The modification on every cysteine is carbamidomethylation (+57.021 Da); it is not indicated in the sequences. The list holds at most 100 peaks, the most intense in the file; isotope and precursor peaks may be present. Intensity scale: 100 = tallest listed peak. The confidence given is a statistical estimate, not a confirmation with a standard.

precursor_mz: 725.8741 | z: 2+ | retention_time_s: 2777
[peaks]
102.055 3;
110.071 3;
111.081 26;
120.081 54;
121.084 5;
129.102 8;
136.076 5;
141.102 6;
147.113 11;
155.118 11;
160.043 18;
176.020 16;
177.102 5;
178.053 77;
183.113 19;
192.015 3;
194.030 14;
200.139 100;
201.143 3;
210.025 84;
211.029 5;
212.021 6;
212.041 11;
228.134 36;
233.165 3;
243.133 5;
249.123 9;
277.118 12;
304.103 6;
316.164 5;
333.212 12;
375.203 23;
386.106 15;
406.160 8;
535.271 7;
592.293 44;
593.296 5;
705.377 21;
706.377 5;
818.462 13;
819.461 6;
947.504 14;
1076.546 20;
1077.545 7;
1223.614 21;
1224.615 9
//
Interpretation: NLFEELIGSDSVK (99%)
Modifications: none
Precursor error: -1.0 ppm
Explained intensity: 58%
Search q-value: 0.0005
Observed mass: 1449.734 Da
Ions assigned: 102.055 imm E, 120.081 imm F, 121.084 imm F M+1, 129.102 y1-H2O, 147.113 y1, 200.139 a2, 201.143 a2 M+1, 228.134 b2, 243.133 internal EL, 249.123 internal FE-CO, 277.118 internal FE, 333.212 y3, 375.203 b3, 406.160 internal FEE, 535.271 y5, 592.293 y6, 593.296 y6 M+1, 705.377 y7, 706.377 y7 M+1, 818.462 y8, 819.461 y8 M+1, 947.504 y9, 1076.546 y10, 1077.545 y10 M+1, 1223.614 y11, 1224.615 y11 M+1

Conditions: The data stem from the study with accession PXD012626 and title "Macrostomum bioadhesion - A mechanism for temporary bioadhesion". The sample originates from Macrostomum lignano. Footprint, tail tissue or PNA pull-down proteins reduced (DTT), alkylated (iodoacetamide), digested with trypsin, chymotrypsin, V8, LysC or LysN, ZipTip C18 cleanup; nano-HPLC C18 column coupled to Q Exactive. Sample details: strain: DV1; material: adhesive footprints. Digestion was done with trypsin. Fragmentation by HCD; spectra measured on Q Exactive.